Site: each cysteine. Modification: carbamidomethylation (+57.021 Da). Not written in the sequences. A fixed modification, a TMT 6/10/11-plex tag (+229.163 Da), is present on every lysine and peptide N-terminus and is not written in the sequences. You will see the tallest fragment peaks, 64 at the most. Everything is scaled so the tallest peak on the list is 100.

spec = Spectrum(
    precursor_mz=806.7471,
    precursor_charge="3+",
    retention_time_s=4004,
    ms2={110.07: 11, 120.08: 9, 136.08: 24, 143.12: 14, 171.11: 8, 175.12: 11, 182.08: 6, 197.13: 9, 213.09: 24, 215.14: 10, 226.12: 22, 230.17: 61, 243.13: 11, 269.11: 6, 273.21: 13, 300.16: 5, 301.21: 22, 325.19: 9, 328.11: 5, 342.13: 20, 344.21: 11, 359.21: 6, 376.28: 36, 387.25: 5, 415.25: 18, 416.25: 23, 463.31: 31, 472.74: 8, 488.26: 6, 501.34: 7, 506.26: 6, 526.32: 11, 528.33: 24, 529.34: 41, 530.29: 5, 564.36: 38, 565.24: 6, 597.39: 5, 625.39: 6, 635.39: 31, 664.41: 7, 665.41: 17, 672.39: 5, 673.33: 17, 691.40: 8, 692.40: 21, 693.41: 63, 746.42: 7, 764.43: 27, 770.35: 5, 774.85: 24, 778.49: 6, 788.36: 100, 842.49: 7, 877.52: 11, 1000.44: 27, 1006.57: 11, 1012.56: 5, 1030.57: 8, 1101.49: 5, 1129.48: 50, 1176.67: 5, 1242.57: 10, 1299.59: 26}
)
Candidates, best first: {"EEGQDPDEIGIELEATSK": "99%"}
Monoisotopic mass: 2417.2215 Da
Share of listed intensity explained: 55%
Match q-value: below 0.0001
From protein: Scaffold attachment factor B2 (SAFB2, Q14151)
Residues: 66-83
Organism: Homo sapiens
Precursor neutral mass: 2417.219 Da
Order taken from the database: G3-Q4, P6-D7
Assigned peaks:
143.12 int(IG-28)
171.11 int(IG)
213.09 int(DP)
215.14 int(EI-28)
230.17 tag ion
243.13 int(EI)
300.16 int(EIG)
328.11 int(DPD)
342.13 int(PDE)
359.21 b1
376.28 y1
463.31 y2
488.26 b2
564.36 y3
635.39 y4
673.33 b4
746.42 y5-18
764.43 y5
770.35 b5-18
788.36 b5
877.52 y6
1000.44 b7
1006.57 y7
1101.49 a8
1129.48 b8
1176.67 y9
1242.57 b9
1299.59 b10

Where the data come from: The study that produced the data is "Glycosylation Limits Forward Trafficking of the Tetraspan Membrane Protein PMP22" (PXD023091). The specimen is from Homo sapiens. Recorded for this sample: strain: HEK293; material: cell lysate; treatment: anti-myc co-immunoprecipitation (PMP22 bait); extract: anti-myc immunoprecipitate; method: TMT 6-plex, MudPIT LC-MS/MS. The digestion used trypsin. The fragmentation method was HCD.